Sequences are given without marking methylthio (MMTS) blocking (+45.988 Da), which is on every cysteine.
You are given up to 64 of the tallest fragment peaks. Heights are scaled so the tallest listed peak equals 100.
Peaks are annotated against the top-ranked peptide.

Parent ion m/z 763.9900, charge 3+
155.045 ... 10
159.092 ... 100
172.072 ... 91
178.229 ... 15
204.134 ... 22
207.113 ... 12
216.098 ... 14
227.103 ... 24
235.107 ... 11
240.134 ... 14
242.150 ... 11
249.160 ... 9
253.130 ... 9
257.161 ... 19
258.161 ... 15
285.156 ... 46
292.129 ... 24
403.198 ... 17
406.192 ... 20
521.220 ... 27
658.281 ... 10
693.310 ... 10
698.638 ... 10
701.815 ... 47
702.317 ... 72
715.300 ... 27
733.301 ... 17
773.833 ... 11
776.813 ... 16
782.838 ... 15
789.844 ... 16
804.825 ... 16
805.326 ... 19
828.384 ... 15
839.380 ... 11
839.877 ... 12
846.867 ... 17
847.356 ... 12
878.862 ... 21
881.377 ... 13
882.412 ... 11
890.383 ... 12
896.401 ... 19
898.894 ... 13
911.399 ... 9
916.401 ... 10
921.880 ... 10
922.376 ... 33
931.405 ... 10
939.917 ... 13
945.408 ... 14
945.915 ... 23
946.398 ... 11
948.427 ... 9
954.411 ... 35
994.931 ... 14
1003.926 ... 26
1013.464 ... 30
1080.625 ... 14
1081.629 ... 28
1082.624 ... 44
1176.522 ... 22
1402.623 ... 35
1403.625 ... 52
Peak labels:
- 204.134: y2
- 406.192: y4
- 521.220: y5
- 658.281: y6
- 715.300: y7
- 828.384: y8
- 1013.464: y10
- 1176.522: y11
- 1402.623: y13
- 701.815: y13^2+
- 804.825: y15^2+
- 921.880: y17^2+
- 172.072: b2
- 285.156: b3
- 155.045: b2-17
- 257.161: a3
- 292.129: SFG internal
- 702.317: y13^2+ isotope
- 805.326: y15^2+ isotope
- 1403.625: y13 isotope
ID: GNLYSFGCPEYGQLGHN[Deamidated]SDGK
Confidence: almost certain
PTMs: deamidation on N17
Elemental formula: C98H140N26O34S2
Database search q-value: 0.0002

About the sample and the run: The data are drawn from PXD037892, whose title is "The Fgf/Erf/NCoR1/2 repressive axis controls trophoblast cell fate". The origin of the sample is Mus musculus. Sample conditions: strain: TSGFP trophoblast stem cell line; material: trophoblast stem cells; genotype: Tbl1x-3xFlag overexpression; treatment: PD0325901; dose: 3 µM; extract: anti-FLAG co-immunoprecipitation of nuclear extract, on-bead digest; method: Orbitrap Fusion Lumos. Enzyme: trypsin. MS2 fragmentation method: HCD.